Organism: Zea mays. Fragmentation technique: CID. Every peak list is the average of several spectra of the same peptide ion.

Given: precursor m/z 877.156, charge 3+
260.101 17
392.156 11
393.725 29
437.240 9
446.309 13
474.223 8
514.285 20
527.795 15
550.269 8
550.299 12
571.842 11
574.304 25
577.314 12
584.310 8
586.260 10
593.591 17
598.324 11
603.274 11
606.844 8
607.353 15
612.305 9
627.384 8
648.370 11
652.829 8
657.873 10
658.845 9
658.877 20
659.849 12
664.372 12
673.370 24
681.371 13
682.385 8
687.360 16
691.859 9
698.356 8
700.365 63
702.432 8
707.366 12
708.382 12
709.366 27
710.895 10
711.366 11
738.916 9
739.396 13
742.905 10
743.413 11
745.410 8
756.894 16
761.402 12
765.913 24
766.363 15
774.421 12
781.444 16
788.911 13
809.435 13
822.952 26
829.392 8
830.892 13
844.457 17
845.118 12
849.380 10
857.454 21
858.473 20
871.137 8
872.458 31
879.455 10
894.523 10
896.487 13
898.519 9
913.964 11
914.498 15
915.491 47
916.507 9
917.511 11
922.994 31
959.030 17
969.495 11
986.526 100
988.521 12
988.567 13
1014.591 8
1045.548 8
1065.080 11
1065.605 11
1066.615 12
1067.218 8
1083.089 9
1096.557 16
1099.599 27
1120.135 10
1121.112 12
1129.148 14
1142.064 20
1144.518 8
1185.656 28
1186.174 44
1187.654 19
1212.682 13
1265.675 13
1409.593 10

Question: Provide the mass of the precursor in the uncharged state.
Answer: It is 2628.446 Da, since (m/z − 1.00728) × 3 gives that value.

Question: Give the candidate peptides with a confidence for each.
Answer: VC(cam)IETLRPLAYTLLAELVHYVR
Chance of being right: 0.99
Lower-ranked matches: none

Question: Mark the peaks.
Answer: 260.101 is b2; 393.725 is y6²⁺; 437.240 is y3; 550.299 is y9²⁺; 574.304 is y4; 577.314 is b10²⁺; 598.324 is y10-NH3²⁺; 603.274 is b5; 606.844 is y10²⁺; 648.370 is y11-H2O²⁺; 658.845 is b11²⁺; 673.370 is y5; 698.356 is b6-H2O; 700.365 is b12-H2O²⁺; 709.366 is b12²⁺; 738.916 is y12²⁺; 756.894 is b13-H2O²⁺; 765.913 is b13²⁺; 774.421 is y13²⁺; 844.457 is a7; 871.137 is precursor-H2O³⁺; 872.458 is b7; 913.964 is b16-NH3²⁺; 915.491 is y7; 916.507 is y7 13C; 969.495 is b8; 986.526 is y8; 1099.599 is y9; 1120.135 is y19-H2O²⁺; 1129.148 is y19²⁺; 1185.656 is y20²⁺; 1186.174 is y20²⁺ 13C; 1212.682 is y10; 1265.675 is y21²⁺

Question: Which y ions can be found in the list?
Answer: y3, y4, y5, y6, y7, y8, y9, y10, y12, y13, y19, y20 and y21.

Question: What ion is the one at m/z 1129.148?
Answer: Peak at m/z 1129.148, assigned y19²⁺: the last 19 residues (ETLRPLAYTLLAELVHYVR), charge 2+.